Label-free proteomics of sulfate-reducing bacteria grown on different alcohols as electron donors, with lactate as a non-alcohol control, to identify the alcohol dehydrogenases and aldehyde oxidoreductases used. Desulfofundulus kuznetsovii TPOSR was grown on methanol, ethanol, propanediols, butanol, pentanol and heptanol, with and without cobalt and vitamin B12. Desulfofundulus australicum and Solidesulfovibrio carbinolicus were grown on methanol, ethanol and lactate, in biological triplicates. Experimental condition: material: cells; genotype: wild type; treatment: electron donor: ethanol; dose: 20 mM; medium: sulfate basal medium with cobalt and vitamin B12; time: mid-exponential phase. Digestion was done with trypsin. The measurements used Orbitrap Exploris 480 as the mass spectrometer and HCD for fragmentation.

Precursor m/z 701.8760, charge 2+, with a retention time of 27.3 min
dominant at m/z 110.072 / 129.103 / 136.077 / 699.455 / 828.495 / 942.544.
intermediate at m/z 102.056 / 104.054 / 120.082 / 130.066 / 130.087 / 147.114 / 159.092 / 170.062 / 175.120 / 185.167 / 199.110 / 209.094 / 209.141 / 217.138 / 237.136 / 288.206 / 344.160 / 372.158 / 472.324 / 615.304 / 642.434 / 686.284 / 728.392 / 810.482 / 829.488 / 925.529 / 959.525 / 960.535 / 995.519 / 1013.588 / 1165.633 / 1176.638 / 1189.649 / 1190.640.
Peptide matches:
- EPYANEGGIAILR (almost certain)
Modified residues: none | Molecular formula: C62H99N17O20 | Precursor mass error: +8.7 ppm | Intensity explained: 53% | Backbone bonds with an ion: 9 of 12 | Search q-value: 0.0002 | Protein: Dihydroxy-acid dehydratase (ilvD, A0A4P6HF65) | Residues: 366-378 | Observed mass: 1401.737 Da | Residues the ladder does not order: E1-P2, G8-I9, A10-I11
Fragment assignments: 175.12 -> y1, 288.21 -> y2, 472.32 -> y4, 642.43 -> y6, 699.46 -> y7, 828.50 -> y8, 942.54 -> y9, 1013.59 -> y10, 1176.64 -> y11, 810.48 -> y8-H2O, 925.53 -> y9-NH3, 209.09 -> b2-H2O, 372.16 -> b3-H2O, 686.28 -> b6-H2O, 102.06 -> a1, 199.11 -> a2, 136.08 -> Y immonium